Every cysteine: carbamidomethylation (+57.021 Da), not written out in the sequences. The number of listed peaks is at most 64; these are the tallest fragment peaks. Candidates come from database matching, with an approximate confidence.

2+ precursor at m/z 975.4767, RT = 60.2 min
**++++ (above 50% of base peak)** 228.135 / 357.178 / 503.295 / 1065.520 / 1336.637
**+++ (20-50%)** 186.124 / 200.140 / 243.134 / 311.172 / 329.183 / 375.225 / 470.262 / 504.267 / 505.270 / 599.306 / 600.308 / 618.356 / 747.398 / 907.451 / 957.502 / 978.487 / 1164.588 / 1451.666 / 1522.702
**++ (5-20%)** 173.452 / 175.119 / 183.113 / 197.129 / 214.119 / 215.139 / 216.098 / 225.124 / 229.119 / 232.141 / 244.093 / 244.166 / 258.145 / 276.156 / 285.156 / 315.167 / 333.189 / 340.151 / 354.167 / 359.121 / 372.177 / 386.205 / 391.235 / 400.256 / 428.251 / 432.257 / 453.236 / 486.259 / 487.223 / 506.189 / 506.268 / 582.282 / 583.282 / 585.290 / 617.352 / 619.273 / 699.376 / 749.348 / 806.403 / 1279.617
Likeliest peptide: ITNVADGDVSATSTDAVTGR (firm, 99%)
Formula: C78H132N24O34 | Bond coverage: 16 of 19 | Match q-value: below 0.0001 | Species: Fusobacterium nucleatum | Neutral mass: 1948.939 Da | Residues the ladder does not order: I1-T2, S13-D15
Peaks accounted for:
| m/z | ion |
|---|---|
| 175.12 | y1 |
| 186.12 | int NV-CO |
| 197.13 | b2-H2O |
| 214.12 | int NV |
| 215.14 | b2 |
| 216.10 | int TN |
| 232.14 | y2 |
| 244.09 | int ADG |
| 258.15 | int VSA |
| 285.16 | int NVA |
| 311.17 | b3-H2O |
| 315.17 | int TNV |
| 329.18 | b3 |
| 333.19 | y3 |
| 359.12 | int ADGD |
| 386.21 | int TNVA |
| 400.26 | a4 |
| 428.25 | b4 |
| 432.26 | y4 |
| 503.30 | y5 |
| 600.31 | y6-H2O |
| 806.40 | y8 |
| 907.45 | y9 |
| 978.49 | y10 |
| 1065.52 | y11 |
| 1164.59 | y12 |
| 1279.62 | y13 |
| 1336.64 | y14 |
| 1451.67 | y15 |
| 1522.70 | y16 |

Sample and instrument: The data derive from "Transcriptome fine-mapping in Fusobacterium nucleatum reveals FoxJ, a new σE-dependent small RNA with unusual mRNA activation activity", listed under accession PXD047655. The analysed material came from Fusobacterium nucleatum subsp. nucleatum ATCC 23726. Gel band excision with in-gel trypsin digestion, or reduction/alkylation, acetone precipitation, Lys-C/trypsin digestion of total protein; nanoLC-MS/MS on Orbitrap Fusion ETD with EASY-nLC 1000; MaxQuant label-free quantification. enzyme=trypsin. Note that the data were acquired on Orbitrap Fusion with HCD fragmentation.